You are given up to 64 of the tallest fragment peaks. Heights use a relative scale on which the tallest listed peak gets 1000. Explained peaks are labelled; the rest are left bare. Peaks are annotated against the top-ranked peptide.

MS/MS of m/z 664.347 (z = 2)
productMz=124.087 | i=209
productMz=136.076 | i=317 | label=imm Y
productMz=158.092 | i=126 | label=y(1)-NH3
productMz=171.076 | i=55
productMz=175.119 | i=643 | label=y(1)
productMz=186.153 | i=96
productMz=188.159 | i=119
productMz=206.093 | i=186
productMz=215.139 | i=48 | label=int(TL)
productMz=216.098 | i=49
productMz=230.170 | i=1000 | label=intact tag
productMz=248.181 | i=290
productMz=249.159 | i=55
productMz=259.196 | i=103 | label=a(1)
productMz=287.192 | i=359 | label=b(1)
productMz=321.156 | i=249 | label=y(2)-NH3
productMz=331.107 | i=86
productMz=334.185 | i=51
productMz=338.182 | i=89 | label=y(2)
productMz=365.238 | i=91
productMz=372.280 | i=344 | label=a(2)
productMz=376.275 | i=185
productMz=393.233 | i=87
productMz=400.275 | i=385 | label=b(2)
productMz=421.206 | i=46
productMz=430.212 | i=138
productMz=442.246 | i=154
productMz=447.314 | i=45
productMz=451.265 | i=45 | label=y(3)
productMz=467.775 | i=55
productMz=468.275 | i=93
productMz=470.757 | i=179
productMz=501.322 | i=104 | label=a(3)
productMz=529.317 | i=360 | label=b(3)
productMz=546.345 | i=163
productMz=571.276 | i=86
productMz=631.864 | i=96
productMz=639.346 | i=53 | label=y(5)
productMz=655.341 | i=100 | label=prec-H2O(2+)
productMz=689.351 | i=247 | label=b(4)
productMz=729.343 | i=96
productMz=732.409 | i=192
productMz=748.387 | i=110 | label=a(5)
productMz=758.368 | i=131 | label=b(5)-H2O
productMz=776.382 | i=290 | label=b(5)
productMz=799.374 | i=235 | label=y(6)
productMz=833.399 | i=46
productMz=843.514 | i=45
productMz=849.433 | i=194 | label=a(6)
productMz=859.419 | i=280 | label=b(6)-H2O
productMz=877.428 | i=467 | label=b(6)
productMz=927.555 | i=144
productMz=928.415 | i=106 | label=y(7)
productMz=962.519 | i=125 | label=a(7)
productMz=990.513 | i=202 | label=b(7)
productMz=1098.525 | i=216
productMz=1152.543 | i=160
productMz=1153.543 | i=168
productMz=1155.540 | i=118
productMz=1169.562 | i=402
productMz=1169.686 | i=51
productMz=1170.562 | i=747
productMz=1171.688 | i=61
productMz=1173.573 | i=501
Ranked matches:
- (tmt)-GLEC(cam)STLYR (confidence 99%)
Modified residues: a TMT 6/10/11-plex tag on the N-terminus and carbamidomethylation on C4
Monoisotopic mass: 1326.6805 Da
Intensity explained: 55%
Protein's organism: Homo sapiens

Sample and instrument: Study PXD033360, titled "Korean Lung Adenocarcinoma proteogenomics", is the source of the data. Sample origin: Homo sapiens. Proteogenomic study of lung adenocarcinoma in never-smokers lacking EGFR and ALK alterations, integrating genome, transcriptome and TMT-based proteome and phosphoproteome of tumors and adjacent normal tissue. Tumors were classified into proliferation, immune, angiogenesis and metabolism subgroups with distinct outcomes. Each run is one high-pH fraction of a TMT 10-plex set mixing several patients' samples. Recorded for this sample: material: lung tissue; clinical group: never-smoker lung adenocarcinoma without EGFR or ALK alteration; extract: tryptic peptides, high-pH reversed-phase fraction, global proteome; fraction: 14. The proteins had been digested by trypsin. Recorded with HCD fragmentation (instrument: Q Exactive).